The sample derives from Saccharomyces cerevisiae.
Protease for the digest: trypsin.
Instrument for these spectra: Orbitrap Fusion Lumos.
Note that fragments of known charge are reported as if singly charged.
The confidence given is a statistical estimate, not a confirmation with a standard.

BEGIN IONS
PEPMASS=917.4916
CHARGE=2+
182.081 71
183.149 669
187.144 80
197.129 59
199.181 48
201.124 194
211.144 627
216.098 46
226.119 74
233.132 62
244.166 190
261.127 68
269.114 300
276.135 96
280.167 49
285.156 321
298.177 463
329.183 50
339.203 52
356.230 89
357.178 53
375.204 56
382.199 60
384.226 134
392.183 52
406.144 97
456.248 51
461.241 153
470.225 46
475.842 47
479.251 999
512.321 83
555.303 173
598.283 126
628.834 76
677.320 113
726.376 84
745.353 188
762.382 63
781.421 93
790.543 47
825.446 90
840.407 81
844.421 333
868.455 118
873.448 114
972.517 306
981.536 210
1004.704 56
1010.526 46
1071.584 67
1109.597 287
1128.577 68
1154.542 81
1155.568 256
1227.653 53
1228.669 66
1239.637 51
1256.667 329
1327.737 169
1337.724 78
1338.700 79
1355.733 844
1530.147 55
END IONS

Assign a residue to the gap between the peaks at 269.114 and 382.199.
Spacing 113.085 -> leucine or isoleucine (L/I), residue mass 113.084.

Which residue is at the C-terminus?
Y, that is, tyrosine.

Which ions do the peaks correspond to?
182.081 y_1; 269.114 y_2; 382.199 y_3; 479.251 y_4; 285.156 b_3; 384.226 b_4; 512.321 b_5; 781.421 b_8; 868.455 b_9; 981.536 b_10; 1109.597 b_11; 555.303 b_11²⁺; 1256.667 b_12; 628.834 b_12²⁺; 1355.733 b_13; 461.241 y_4-H2O; 1239.637 b_12-NH3; 1337.724 b_13-H2O; 1338.700 b_13-NH3; 356.230 a_4; 1228.669 a_12; 1327.737 a_13; 183.149 int. PL-CO; 197.129 int. VP; 201.124 int. SI; 211.144 int. PL; 276.135 int. QF; 280.167 int. PLS-H2O; 298.177 int. PLS; 329.183 int. SIQ; 375.204 int. QFV; 470.225 int. PGDSI; 598.283 int. PGDSIQ

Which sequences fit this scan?
- VGQVKPGDSIQFVPLSY 99%

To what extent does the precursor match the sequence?
Calculation gives m/z 917.4909, hence an error of +0.8 ppm.

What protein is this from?
Urea amidolyase (DUR1,2, P32528), residues 1368 to 1384.